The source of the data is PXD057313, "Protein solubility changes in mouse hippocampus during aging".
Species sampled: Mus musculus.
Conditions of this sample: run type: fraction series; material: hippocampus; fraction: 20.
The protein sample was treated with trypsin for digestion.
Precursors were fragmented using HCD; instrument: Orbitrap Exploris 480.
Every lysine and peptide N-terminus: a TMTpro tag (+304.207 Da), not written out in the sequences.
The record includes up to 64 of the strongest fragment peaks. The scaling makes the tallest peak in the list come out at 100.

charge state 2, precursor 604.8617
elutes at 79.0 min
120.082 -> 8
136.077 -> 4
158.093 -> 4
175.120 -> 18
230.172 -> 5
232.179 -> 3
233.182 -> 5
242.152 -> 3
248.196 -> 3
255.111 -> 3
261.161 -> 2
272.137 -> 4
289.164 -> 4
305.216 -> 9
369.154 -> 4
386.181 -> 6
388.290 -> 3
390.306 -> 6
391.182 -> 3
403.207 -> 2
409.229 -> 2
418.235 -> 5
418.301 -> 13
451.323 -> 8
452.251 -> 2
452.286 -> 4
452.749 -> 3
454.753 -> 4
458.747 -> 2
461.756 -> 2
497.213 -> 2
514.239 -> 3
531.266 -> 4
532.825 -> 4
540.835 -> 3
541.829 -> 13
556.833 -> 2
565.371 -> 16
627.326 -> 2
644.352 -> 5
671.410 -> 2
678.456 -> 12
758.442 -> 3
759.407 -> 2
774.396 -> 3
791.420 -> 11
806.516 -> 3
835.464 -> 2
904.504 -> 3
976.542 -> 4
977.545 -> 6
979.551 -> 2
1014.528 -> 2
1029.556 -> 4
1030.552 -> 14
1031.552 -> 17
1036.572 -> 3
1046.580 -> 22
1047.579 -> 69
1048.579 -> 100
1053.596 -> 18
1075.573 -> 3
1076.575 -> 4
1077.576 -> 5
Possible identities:
* IFLQNNR [near certain, 99%]
PTMs: only the fixed ones
Error: +7.5 ppm
Intensity explained: 26%
Backbone bonds with an ion: 6 of 6
Protein: Reticulon-4 receptor-like 1 (Rtn4rl1, Q8K0S5)
Position in protein: 59-65
Neutral mass: 1207.709 Da
Order not shown by the fragments: none
Peak annotations: {"175.120": "y1", "289.164": "y2", "403.207": "y3", "531.266": "y4", "644.352": "y5", "791.420": "y6", "418.301": "b1", "565.371": "b2", "678.456": "b3", "806.516": "b4", "158.093": "y1-17", "272.137": "y2-17", "386.181": "y3-17", "514.239": "y4-17", "627.326": "y5-17", "774.396": "y6-17", "390.306": "a1", "120.082": "Imm-F", "305.216": "whole tag"}